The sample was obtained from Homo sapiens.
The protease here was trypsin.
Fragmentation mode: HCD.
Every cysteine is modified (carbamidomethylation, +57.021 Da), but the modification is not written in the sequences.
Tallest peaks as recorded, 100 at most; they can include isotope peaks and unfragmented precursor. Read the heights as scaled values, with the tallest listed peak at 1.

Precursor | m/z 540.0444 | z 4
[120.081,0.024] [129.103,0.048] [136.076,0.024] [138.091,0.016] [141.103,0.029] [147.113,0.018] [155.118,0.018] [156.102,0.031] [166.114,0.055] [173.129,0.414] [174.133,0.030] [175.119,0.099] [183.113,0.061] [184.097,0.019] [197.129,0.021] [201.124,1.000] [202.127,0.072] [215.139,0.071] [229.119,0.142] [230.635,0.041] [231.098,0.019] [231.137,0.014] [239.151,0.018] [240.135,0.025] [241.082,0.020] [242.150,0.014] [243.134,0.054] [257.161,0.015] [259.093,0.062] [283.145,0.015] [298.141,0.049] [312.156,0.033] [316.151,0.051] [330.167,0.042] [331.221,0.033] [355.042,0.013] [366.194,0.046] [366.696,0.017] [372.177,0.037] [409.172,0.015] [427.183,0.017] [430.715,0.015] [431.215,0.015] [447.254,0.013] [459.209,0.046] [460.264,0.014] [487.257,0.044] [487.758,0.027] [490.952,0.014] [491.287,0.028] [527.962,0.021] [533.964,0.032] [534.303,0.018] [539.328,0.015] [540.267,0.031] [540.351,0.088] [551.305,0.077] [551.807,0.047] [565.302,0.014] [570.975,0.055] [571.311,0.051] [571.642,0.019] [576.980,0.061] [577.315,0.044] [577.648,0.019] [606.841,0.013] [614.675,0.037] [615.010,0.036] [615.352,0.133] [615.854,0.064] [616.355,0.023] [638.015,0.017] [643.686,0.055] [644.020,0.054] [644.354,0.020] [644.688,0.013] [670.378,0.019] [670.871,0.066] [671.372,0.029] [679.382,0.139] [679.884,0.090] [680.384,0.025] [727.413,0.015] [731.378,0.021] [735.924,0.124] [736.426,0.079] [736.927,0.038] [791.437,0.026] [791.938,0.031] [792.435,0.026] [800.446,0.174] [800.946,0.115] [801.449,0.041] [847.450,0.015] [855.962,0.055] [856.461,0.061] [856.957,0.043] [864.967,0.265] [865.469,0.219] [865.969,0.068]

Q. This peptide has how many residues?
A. Peptide length = 18 residues.

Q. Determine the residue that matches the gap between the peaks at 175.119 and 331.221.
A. The distance between the peaks is 156.102, which fits the residue mass of arginine (R), 156.101.

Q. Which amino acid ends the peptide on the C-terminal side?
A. The residue is arginine (R).

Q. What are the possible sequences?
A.
  DLSLEEIQKKLEAAEERR, 99%

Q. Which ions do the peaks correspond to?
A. y2++ 166.114, y1 175.119, a2 201.124, a2 M+1 202.127, int. LE-CO 215.139, b2 229.119, y3++ 230.635, int. EE-CO 231.098, y3++ M+1 231.137, int. EE-H2O 241.082, int. IQ 242.150, int. LE 243.134, int. QK 257.161, int. EE 259.093, b3-H2O 298.141, int. SLE-H2O 312.156, b3 316.151, int. SLE 330.167, y2 331.221, y6++ 366.194, y6++ M+1 366.696, int. LEE 372.177, y7++ 430.715, y7++ M+1 431.215, int. SLEE 459.209, y3 460.264, y8++ 487.257, y8++ M+1 487.758, y12+++ 490.952, y13+++ 533.964, y13+++ M+1 534.303, y9++ 551.305, y9++ M+1 551.807, y14+++ 576.980, y14+++ M+1 577.315, y14+++ M+2 577.648, y10-NH3++ 606.841, y15+++ 614.675, y15+++ M+1 615.010, y10++ 615.352, y10++ M+1 615.854, y10++ M+2 616.355, y16+++ 643.686, y16+++ M+1 644.020, y16+++ M+2 644.354, y16+++ M+3 644.688, y11-H2O++ 670.378, y11-NH3++ 670.871, y11-NH3++ M+1 671.372, y11++ 679.382, y11++ M+1 679.884, y11++ M+2 680.384, y12-NH3++ 727.413, y6 731.378, y12++ 735.924, y12++ M+1 736.426, y12++ M+2 736.927, y13-H2O++ 791.437, y13-NH3++ 791.938, y13-NH3++ M+1 792.435, y13++ 800.446, y13++ M+1 800.946, y13++ M+2 801.449, y14-H2O++ 855.962, y14-H2O++ M+1 856.461, y14-H2O++ M+2 856.957, y14++ 864.967, y14++ M+1 865.469, y14++ M+2 865.969

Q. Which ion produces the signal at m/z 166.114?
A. The peak at m/z 166.114 is the ion y2++, which here means the last 2 residues (RR), charge 2+.

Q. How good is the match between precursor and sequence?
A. Error +2.2 ppm vs. calculated m/z 540.0432.